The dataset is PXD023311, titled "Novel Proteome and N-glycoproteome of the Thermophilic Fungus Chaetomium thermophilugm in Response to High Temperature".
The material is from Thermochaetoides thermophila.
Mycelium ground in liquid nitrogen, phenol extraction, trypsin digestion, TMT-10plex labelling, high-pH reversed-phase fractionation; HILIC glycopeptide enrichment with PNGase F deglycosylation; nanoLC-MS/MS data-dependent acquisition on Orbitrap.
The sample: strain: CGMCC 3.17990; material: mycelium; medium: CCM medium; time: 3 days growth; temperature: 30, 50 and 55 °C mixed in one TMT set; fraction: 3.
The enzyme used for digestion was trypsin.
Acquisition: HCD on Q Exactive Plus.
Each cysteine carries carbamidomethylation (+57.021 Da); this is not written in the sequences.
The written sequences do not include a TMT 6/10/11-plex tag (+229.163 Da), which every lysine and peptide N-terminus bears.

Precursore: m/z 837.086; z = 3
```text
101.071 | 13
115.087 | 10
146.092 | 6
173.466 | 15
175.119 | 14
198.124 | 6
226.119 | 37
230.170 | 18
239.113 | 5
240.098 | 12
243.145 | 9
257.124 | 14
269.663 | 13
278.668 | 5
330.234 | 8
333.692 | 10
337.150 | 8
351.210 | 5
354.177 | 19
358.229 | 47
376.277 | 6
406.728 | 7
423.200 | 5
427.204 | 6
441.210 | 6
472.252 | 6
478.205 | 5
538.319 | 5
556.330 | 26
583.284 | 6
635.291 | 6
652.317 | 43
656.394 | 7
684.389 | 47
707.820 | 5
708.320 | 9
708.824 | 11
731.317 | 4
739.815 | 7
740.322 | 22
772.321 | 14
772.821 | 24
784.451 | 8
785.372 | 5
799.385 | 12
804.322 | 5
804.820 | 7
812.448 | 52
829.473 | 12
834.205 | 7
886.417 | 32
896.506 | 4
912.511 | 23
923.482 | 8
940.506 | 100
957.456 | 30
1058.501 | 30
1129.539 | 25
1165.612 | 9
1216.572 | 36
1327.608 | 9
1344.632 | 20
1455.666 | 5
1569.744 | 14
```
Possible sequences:
- QPTQQQPQQSATASFPQHDR	99%
Elemental formula: C103[13C]4H166N33[15N]O36
Monoisotopic mass: 2508.2309 Da
Matched intensity: 75%
Bonds covered: 15 of 19
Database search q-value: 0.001
Source protein: Uncharacterized protein (CTHT_0011520, G0S0W9)
Location: 1341-1360
Residues whose order the peaks leave open: P2-T3, P7-Q8, P16-Q17, H18-D19
Peak labels:
```text
101.071 | 13 = immonium Q
115.087 | 10 = unassigned
146.092 | 6 = unassigned
173.466 | 15 = unassigned
175.119 | 14 = y1
198.124 | 6 = QP-CO internal
226.119 | 37 = QP internal
230.170 | 18 = whole tag
239.113 | 5 = unassigned
240.098 | 12 = unassigned
243.145 | 9 = unassigned
257.124 | 14 = QQ internal
269.663 | 13 = unassigned
278.668 | 5 = unassigned
330.234 | 8 = a1
333.692 | 10 = unassigned
337.150 | 8 = unassigned
351.210 | 5 = unassigned
354.177 | 19 = QQP internal
358.229 | 47 = b1
376.277 | 6 = unassigned
406.728 | 7 = unassigned
423.200 | 5 = unassigned
427.204 | 6 = y3
441.210 | 6 = PQQS internal
472.252 | 6 = unassigned
478.205 | 5 = PQHD internal
538.319 | 5 = b3-H2O
556.330 | 26 = b3
583.284 | 6 = PTQQQ internal
635.291 | 6 = y5-NH3
652.317 | 43 = y5
656.394 | 7 = a4
684.389 | 47 = b4
707.820 | 5 = unassigned
708.320 | 9 = unassigned
708.824 | 11 = unassigned
731.317 | 4 = unassigned
739.815 | 7 = unassigned
740.322 | 22 = unassigned
772.321 | 14 = unassigned
772.821 | 24 = unassigned
784.451 | 8 = a5
785.372 | 5 = y14 2+
799.385 | 12 = y6
804.322 | 5 = unassigned
804.820 | 7 = unassigned
812.448 | 52 = b5
829.473 | 12 = unassigned
834.205 | 7 = unassigned
886.417 | 32 = y7
896.506 | 4 = unassigned
912.511 | 23 = a6
923.482 | 8 = b6-NH3
940.506 | 100 = b6
957.456 | 30 = y8
1058.501 | 30 = y9
1129.539 | 25 = y10
1165.612 | 9 = b8
1216.572 | 36 = y11
1327.608 | 9 = y12-NH3
1344.632 | 20 = y12
1455.666 | 5 = y13-NH3
1569.744 | 14 = y14
```